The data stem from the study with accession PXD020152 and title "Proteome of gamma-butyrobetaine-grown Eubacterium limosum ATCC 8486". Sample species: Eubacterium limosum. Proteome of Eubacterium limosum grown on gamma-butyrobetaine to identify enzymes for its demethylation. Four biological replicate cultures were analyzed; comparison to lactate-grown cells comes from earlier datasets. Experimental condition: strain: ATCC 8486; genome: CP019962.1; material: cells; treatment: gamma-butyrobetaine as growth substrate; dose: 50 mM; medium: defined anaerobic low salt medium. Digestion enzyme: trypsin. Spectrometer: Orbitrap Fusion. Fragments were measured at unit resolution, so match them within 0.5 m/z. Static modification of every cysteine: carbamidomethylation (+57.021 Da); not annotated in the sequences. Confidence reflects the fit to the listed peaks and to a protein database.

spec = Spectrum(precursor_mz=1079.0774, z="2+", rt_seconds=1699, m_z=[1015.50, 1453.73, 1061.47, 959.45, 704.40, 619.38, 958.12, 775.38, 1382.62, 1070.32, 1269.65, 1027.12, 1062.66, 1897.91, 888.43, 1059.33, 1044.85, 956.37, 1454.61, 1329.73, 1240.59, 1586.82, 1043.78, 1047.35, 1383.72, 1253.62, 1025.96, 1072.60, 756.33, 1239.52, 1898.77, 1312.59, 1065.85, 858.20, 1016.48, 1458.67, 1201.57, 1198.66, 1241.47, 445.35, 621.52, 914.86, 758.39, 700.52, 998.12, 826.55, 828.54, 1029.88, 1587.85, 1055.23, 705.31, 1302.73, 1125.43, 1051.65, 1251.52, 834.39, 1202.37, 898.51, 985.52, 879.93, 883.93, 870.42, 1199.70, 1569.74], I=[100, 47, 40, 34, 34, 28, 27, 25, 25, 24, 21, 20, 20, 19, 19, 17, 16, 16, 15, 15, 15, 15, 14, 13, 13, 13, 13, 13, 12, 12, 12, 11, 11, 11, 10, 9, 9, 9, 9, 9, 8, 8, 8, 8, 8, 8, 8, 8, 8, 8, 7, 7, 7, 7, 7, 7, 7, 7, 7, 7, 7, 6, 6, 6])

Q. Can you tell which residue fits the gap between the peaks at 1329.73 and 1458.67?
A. The step is 128.94; glutamate (E) has residue mass 129.04 and matches it.

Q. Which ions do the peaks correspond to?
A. y(6) 704.40, y(7) +A 775.38, y(8) +L 888.43, y(9) +A 959.45, y(10) +I 1072.60, y(11) +E 1201.57, y(12) +Q 1329.73, y(13) +E 1458.67, y(14) +Q 1586.82, y(15) 2+ +K 858.20, y(17) 2+ +SL 958.12, b(7) 828.54, b(8) +Q 956.37, b(10) +EI 1198.66, b(11) +A 1269.65, b(12) +L 1382.62, b(13) +A 1453.73, b(17) 1897.91, y(7)-NH3 758.39, y(8)-H2O 870.42, y(12)-NH3 1312.59, y(14)-NH3 1569.74, b(11)-H2O 1251.52, precursor-H2O 2+ 1070.32, y(6) M+1 705.31, b(10) M+1 1199.70, y(11) M+1 1202.37, b(12) M+1 1383.72, b(13) M+1 1454.61, y(14) M+1 1587.85, b(17) M+1 1898.77

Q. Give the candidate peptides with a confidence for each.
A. LESLKQEQEIALASQNDIK
Certainty: secure, 99%

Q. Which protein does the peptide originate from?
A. Peptidoglycan DD-metalloendopeptidase family protein (B2M23_18130, A0AAC9W4N0), residues 183 to 201; the same sequence is also encoded elsewhere (other genes: 1).